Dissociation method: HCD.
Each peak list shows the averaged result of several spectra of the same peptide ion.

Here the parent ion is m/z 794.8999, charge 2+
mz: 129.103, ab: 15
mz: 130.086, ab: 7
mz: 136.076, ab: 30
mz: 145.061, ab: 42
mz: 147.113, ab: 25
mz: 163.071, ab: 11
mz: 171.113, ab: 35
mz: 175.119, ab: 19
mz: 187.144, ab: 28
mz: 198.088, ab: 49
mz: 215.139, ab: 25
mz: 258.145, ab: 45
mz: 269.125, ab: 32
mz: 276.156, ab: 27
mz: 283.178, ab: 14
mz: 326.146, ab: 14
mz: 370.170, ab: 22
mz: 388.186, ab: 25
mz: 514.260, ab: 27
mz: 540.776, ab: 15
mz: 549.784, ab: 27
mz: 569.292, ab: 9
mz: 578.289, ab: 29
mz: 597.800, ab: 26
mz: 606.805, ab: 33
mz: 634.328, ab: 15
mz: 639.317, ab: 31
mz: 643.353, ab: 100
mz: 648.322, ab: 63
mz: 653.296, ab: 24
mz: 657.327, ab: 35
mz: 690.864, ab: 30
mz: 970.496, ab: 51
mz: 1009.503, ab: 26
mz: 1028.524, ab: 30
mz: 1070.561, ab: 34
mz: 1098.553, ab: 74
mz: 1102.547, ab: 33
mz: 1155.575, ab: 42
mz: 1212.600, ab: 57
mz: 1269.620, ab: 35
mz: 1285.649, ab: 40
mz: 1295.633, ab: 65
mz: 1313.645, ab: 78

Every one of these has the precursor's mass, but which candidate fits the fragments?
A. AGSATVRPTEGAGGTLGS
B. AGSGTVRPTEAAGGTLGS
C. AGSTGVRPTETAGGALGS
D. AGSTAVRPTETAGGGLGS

A: AGSATVRPTEGAGGTLGS.

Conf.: almost certain, 99%
Fragment assignments: 145.061 (y2-H2O); 163.071 (y2); 171.113 (internal LG); 187.144 (internal TL-CO); 198.088 (b3-H2O); 215.139 (internal TL); 258.145 (y3-H2O); 269.125 (b4-H2O); 276.156 (y3); 370.170 (b5-H2O); 388.186 (b5); 514.260 (b11++); 540.776 (b12-H2O++); 549.784 (b12++); 569.292 (b13-H2O++); 578.289 (b13++); 597.800 (b14-H2O++); 606.805 (b14++); 643.353 (b7); 648.322 (b15-H2O++); 657.327 (b15++); 970.496 (b10); 1009.503 (b11-H2O); 1070.561 (a12); 1098.553 (b12); 1102.547 (y12); 1155.575 (b13); 1212.600 (b14); 1285.649 (y14-NH3); 1295.633 (b15-H2O); 1313.645 (b15)